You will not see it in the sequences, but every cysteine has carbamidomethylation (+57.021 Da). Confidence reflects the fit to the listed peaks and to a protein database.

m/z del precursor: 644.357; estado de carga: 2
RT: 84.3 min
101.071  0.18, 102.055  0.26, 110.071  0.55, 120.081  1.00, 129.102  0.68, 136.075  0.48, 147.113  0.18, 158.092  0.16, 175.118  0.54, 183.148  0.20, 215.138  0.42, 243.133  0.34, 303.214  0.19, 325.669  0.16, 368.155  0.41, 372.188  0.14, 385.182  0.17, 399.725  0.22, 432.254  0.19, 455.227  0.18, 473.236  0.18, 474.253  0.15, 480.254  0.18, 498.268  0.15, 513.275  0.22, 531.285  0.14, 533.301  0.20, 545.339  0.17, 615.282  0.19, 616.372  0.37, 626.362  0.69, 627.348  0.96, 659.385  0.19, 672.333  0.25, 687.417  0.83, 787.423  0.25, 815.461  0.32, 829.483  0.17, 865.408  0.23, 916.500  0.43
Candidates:
1) [Gln->pyro-Glu]-QIFTQAALEKR 0.99
PTMs: cyclisation to pyroglutamate on the N-terminus | Elemental formula: C58H94N16O17 | Share of listed intensity explained: 43% | Cleavages seen: 8 of 10
Interpreted peaks:
- Q immonium, 101.071
- E immonium, 102.055
- F immonium, 120.081
- y1-NH3, 158.092
- y1, 175.118
- y2, 303.214
- b3, 372.188
- y7-NH3 2+, 399.725
- y3, 432.254
- b4-H2O, 455.227
- b4, 473.236
- y4, 545.339
- y5, 616.372
- b6, 672.333
- y6, 687.417
- y7, 815.461
- y8, 916.500

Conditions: Biological source: Bacillus atrophaeus ATCC 9372. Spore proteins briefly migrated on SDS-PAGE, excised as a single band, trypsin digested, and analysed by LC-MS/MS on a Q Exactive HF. Recorded for this sample: strain: ATCC 9372; material: spores; extract: SDS-PAGE single band, trypsin digest. The proteins underwent trypsin digestion. Run on Q Exactive HF.